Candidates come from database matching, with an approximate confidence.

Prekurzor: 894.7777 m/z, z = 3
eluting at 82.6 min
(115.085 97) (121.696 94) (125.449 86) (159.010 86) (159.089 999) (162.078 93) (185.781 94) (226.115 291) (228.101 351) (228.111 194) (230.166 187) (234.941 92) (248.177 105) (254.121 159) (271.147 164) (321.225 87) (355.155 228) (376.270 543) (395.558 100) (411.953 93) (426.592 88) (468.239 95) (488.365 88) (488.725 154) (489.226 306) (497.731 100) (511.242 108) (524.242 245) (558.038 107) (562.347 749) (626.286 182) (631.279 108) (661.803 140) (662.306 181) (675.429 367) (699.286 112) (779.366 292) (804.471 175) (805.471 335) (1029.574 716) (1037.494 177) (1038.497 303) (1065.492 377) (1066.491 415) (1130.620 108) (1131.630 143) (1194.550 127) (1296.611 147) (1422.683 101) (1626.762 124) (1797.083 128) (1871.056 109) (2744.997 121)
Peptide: NRPPGAADNTAWAVMTPQELWK(+229.16)
Estimated probability: 99%
Mods: a TMT 6/10/11-plex tag on K22; Molecular formula: C117[13C]4H185N32[15N]O34S; Theoretical neutral mass: 2681.3587 Da; Error: -17.7 ppm; Matched intensity: 64%; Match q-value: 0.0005; Species: Mus musculus; Neutral mass: 2681.311 Da; Residues the ladder does not order: N1-R2, P3-D8, N9-T10, V14-M15, P17-Q18
Fragment assignments: Imm-W (159.09), int PQ (226.12), tag ion (230.17), b2-17 (254.12), b2 (271.15), int PQE (355.16), y1 (376.27), int PQEL (468.24), b10-18^2 (488.73), b10^2 (497.73), b11-18^2 (524.24), y2 (562.35), b12^2 (626.29), b13^2 (661.80), b13^2 M+1 (662.31), y3 (675.43), b8 (779.37), y4 (804.47), y6 (1029.57), a11 (1037.49), b11 (1065.49), b11 M+1 (1066.49), y7 (1130.62), y7 M+1 (1131.63)

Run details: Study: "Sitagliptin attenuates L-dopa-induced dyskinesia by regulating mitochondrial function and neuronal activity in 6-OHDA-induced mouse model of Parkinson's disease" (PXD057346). The sample comes from Mus musculus. Conditions of this sample: run type: fraction series; material: striatum; mixed conditions: vehicle + L-dopa and sitagliptin + L-dopa; fraction: fraction 03. Proteolytic enzyme: trypsin. How were the spectra acquired? On Orbitrap Exploris 240, using HCD.